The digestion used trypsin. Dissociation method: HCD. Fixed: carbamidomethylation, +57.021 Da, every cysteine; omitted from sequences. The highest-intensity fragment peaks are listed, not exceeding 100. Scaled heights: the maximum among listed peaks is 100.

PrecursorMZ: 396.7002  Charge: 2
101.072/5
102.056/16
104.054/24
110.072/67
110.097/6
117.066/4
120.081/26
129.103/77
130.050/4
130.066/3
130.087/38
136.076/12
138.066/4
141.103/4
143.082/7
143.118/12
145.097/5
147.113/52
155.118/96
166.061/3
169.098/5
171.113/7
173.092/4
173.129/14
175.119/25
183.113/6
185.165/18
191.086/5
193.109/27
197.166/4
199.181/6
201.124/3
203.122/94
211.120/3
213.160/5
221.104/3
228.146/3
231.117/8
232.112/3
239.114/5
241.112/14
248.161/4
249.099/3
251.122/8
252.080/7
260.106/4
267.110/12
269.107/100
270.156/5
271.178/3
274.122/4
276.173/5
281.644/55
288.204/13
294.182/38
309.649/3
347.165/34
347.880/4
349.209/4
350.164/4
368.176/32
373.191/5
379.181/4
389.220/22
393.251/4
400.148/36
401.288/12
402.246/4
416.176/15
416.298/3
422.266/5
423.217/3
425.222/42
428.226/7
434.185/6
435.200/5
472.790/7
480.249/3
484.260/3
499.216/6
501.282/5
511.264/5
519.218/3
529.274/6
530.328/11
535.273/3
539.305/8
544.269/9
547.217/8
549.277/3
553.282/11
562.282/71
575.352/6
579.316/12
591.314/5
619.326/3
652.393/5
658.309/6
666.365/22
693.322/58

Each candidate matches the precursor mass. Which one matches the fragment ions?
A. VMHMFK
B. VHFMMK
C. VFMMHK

(A)
The b and y ions that match come to 10 for A, 3 for B and 3 for C.

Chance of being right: 0.95
Explained peaks: 269.107: internal MH, 203.122: a2, 129.103: y1-H2O, 562.282: y4, 110.072: imm. H, 693.322: y5, 281.644: y4++, 147.113: y1, 425.222: y3, 130.087: y1-NH3, 294.182: y2, 400.148: internal MHM, 347.165: y5++, 368.176: b3, 120.081: imm. F, 104.054: imm. M, 416.176: internal HMF, 241.112: internal MH-CO, 544.269: y4-H2O, 231.117: b2, 547.217: internal MHMF, 499.216: b4, 276.173: y2-H2O, 350.164: b3-H2O
Further peaks fit a co-eluting peptide: HEPAVLHNLR, charge 3, m/z 395.89; its peaks: 175.119: y1, 267.110: b2, 288.204: y2, 402.246: y3, 435.200: b4, 539.305: y4, 652.393: y5